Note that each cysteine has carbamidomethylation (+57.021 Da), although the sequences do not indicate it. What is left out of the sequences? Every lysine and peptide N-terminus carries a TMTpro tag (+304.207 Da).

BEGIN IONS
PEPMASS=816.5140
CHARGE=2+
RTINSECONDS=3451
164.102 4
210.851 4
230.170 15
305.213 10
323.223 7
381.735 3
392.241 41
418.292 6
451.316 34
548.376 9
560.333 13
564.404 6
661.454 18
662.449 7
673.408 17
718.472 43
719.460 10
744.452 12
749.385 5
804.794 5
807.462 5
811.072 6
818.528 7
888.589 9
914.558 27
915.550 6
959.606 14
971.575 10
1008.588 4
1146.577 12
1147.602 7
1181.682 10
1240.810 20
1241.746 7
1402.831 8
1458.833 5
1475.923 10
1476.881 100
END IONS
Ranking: {"SPAIAAVGPIK": "confident, 99%"}
Formula: C63[13C]14H132N14[15N]4O19; Calculated monoisotopic mass: 1631.0267 Da; Explained intensity: 51%; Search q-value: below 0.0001; Order not shown by the fragments: P2-A3, A6-V7
Fragment assignments:
mz,ion
305.21,cleaved tag
392.24,b1+
451.32,y1+
560.33,b3+
564.40,y2+
661.45,y3+
673.41,b4+
718.47,y4+
744.45,b5+
888.59,y6+
914.56,b7+
959.61,y7+
971.58,b8+
1240.81,y10+

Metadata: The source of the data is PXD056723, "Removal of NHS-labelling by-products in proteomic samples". Organisms in this study: Homo sapiens and Bos taurus. Experimental condition: strain: Expi293; material: cell line tryptic peptides; treatment: Tris quench. Enzyme used for proteolysis: trypsin. The peptide ions were fragmented by HCD; the mass spectrometer was Orbitrap Ascend.